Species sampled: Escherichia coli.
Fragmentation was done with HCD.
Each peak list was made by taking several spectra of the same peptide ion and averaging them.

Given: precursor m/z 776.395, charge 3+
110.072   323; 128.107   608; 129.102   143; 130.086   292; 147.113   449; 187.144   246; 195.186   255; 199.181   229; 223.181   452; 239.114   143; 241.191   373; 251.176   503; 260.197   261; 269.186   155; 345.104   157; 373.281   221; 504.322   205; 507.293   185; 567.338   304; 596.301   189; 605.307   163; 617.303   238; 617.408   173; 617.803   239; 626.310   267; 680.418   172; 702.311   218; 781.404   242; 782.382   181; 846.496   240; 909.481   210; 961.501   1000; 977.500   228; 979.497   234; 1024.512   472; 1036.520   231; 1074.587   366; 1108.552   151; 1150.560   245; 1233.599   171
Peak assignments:
147.113 → y1 +K
260.197 → y2 +I
373.281 → y3 +L
187.144 → y3++
1108.552 → b10
605.307 → b11++ +T
129.102 → y1-H2O
130.086 → y1-NH3
596.301 → b11-H2O++
199.181 → a2
345.104 → int(DND)
110.072 → imm H
Putative peptide: IITHPNFNGNTLDNDIM[Carboxy]LIK [0.90]
Matched intensity: 25%
Backbone bonds with an ion: 5 of 19
Residues the ladder does not order: I1-N10, L12-M17